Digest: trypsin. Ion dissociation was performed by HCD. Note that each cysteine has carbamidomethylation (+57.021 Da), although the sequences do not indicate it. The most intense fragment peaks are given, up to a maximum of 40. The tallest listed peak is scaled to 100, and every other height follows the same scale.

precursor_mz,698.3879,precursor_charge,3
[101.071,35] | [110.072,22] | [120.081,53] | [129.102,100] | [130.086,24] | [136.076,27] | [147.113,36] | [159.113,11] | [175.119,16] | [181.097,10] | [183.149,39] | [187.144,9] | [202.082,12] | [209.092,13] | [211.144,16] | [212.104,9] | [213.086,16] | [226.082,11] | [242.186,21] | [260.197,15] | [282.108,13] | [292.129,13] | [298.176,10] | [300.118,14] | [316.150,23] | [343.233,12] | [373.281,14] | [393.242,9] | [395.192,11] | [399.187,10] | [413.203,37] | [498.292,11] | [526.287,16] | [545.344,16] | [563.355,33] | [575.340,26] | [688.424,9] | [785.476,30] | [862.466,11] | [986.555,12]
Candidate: EPIKLPDSVQNSPISDLLK (probable)
Chemical formula: C93H157N23O31; Backbone bonds with an ion: 7 of 18; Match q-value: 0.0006; Precursor neutral mass: 2092.142 Da; Order taken from the database: E1-Q10, N11-S12, S15-D16
Fragment matches:
[101.071,35] = Imm-Q | [110.072,22] = ? | [120.081,53] = ? | [129.102,100] = y1-H2O+ | [130.086,24] = y1-NH3+ | [136.076,27] = ? | [147.113,36] = y1+ | [159.113,11] = ? | [175.119,16] = ? | [181.097,10] = ? | [183.149,39] = ? | [187.144,9] = y3++ | [202.082,12] = ? | [209.092,13] = b2-H2O+ | [211.144,16] = ? | [212.104,9] = ? | [213.086,16] = ? | [226.082,11] = ? | [242.186,21] = y2-H2O+ | [260.197,15] = y2+ | [282.108,13] = internal PDS-H2O | [292.129,13] = ? | [298.176,10] = internal SPI | [300.118,14] = internal PDS | [316.150,23] = internal ISD | [343.233,12] = ? | [373.281,14] = y3+ | [393.242,9] = y7++ | [395.192,11] = ? | [399.187,10] = internal PDSV | [413.203,37] = internal LPDS | [498.292,11] = ? | [526.287,16] = internal PISDL | [545.344,16] = ? | [563.355,33] = b5-H2O+ | [575.340,26] = y5+ | [688.424,9] = y6+ | [785.476,30] = y7+ | [862.466,11] = b8-H2O+ | [986.555,12] = y9+